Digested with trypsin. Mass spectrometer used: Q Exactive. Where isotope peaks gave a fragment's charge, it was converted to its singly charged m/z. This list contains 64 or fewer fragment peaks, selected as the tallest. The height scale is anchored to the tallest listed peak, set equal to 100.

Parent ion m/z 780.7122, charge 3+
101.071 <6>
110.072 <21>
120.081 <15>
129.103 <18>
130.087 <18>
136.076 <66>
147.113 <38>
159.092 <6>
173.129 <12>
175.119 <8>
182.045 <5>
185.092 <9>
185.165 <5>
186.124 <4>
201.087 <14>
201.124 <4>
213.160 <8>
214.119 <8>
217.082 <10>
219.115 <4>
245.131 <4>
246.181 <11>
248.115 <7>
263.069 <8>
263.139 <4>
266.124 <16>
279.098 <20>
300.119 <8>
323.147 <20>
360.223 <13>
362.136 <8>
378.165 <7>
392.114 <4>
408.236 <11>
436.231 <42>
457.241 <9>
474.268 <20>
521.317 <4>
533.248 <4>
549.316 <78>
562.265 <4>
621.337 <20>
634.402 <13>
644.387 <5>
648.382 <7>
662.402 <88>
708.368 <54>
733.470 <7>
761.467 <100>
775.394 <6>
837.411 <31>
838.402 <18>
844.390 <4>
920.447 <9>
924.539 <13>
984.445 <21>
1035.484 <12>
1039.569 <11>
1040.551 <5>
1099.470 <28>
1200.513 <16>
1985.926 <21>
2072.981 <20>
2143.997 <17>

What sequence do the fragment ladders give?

With m/z 780.7122 and charge 3+, the precursor has a neutral mass of 2339.115 Da.

y series from the C-terminal end, starting value H2O + H+ (19.018):
y1 147.113: +128.095 = K
y2 246.181: +99.068 = V
y3 360.223: +114.042 = N
y4 474.268: +114.045 = N
y5 621.337: +147.069 = F
y6 708.368: +87.031 = S
y7 837.411: +129.043 = E
y8 984.445: +147.034 = M(+15.99)
y9 1099.470: +115.025 = D
y10 1200.513: +101.043 = T
What is left from the last y ion to MH+: 1139.61 = an open gap

b series, read from the N-terminus, beginning at a proton (1.007):
b 266.124: +265.117 = a gap that fits H + Q (order open)
b 323.147: +57.023 = G
b 436.231: +113.084 = L/I
b 549.316: +113.085 = L/I
b 662.402: +113.086 = L/I
b 761.467: +99.065 = V
b 924.539: +163.072 = Y
b 1039.569: +115.030 = D

b 1039.569 plus y 1200.513 differs from the neutral mass plus two protons by 101.05 = T

What the steps support is <gap 265.117>GLLLVYDTTDM(+15.99)ESFNNVK; they leave the rest open. L = Leu or Ile.

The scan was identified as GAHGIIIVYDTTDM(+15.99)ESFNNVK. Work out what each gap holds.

Gap 265.117 -> GAH (265.117)
Total: 2339.110 Da calculated, 2339.115 Da from the precursor.

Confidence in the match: almost certain
Interpreted peaks: 147.113 is y1 | 246.181 is y2 | 360.223 is y3 | 474.268 is y4 | 621.337 is y5 | 708.368 is y6 | 837.411 is y7 | 984.445 is y8 | 1099.470 is y9 | 1200.513 is y10 | 266.124 is b3 | 323.147 is b4 | 436.231 is b5 | 549.316 is b6 | 662.402 is b7 | 761.467 is b8 | 924.539 is b9 | 1039.569 is b10 | 129.103 is y1-H2O | 130.087 is y1-NH3 | 457.241 is y4-NH3 | 920.447 is y8-CH4SO | 248.115 is b3-H2O | 644.387 is b7-H2O | 101.071 is a2 | 408.236 is a5 | 521.317 is a6 | 634.402 is a7 | 733.470 is a8 | 185.165 is internal-IV-CO | 186.124 is internal-NV-CO | 213.160 is internal-IV | 214.119 is internal-NV | 217.082 is internal-DT | 263.069 is internal-DM(+15.99) | 263.139 is internal-VY | 279.098 is internal-YD | 378.165 is internal-VYD | 392.114 is internal-DM(+15.99)E | 110.072 is immonium H | 120.081 is immonium F | 136.076 is immonium Y